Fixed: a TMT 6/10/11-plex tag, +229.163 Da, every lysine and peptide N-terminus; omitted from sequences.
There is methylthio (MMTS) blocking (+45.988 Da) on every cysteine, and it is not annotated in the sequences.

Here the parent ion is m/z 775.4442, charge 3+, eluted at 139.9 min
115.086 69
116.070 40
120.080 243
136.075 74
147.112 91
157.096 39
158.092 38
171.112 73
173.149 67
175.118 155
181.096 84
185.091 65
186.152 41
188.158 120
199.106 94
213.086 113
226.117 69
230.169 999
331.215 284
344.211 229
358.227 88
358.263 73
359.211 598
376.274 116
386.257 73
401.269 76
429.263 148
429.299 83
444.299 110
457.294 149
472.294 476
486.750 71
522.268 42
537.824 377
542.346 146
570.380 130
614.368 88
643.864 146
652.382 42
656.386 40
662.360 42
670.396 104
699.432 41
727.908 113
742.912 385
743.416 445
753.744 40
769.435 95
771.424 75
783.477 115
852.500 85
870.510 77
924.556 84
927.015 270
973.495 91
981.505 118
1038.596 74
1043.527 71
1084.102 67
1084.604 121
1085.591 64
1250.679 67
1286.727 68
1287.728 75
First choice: ELPTLSPAPDTGLSPSKR
Chance of being right: 0.90
Theoretical neutral mass: 2323.3153 Da
Measured neutral mass: 2323.311 Da
Residues whose order the peaks leave open: P3-T4, P7-A8, P9-D10, T11-K17
Peak assignments: y1-NH3+ at 158.092; y1+ at 175.118; whole tag at 230.169; a1+ at 331.215; b1+ at 359.211; a2+ at 444.299; b2+ at 472.294; y8++ at 537.824; internal-PSK at 542.346; y10++ at 643.864; b4-H2O+ at 652.382; b4+ at 670.396; y4-NH3+ at 699.432; y12++ at 727.908; prec-H2O+++ at 769.435; y13++ at 771.424; b5+ at 783.477; b6-H2O+ at 852.500; b6+ at 870.510; y16++ at 927.015; b8+ at 1038.596; b10+ at 1250.679; y10+ at 1286.727; y10+ 13C at 1287.728

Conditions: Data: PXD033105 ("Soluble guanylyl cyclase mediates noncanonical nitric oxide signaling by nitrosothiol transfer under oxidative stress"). The study's record names Mus musculus and Rattus norvegicus. Protease: trypsin. The measurements were made on Q Exactive HF.